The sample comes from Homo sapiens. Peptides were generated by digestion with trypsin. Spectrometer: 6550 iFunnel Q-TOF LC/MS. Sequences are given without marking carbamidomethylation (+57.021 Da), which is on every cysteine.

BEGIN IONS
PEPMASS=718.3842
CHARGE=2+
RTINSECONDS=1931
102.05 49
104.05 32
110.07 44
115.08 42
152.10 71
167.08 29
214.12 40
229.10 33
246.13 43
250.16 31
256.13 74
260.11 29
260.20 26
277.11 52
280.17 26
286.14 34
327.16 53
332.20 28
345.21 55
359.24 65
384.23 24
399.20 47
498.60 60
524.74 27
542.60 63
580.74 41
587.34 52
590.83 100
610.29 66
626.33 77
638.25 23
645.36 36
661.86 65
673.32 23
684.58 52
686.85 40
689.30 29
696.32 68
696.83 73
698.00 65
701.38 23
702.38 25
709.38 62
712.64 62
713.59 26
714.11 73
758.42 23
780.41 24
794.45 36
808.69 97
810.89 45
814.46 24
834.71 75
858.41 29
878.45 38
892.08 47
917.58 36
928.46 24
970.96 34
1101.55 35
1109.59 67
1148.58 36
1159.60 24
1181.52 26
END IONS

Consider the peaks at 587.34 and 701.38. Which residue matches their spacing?
The peaks are 114.04 apart, matching asparagine (N) with residue mass 114.04.

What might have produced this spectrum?
- (+42.01)-AAAAASHLNLDALR	confident

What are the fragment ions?
359.24: y_3
587.34: y_5
701.38: y_6
814.46: y_7
1109.59: y_10
590.83: y_11^2+
626.33: y_12^2+
661.86: y_13^2+
256.13: b_3
327.16: b_4
1148.58: b_12
167.08: b_2-H2O
709.38: p-H2O^2+
214.12: int AAA
110.07: imm. H

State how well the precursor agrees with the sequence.
Error -2.8 ppm vs. calculated m/z 718.3862.

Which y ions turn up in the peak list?
y3, y5, y6, y7, y10, y11, y12 and y13.

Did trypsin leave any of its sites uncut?
No.

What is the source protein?
E3 ubiquitin-protein ligase TRIM32 (TRIM32, Q13049), residues 2 to 15.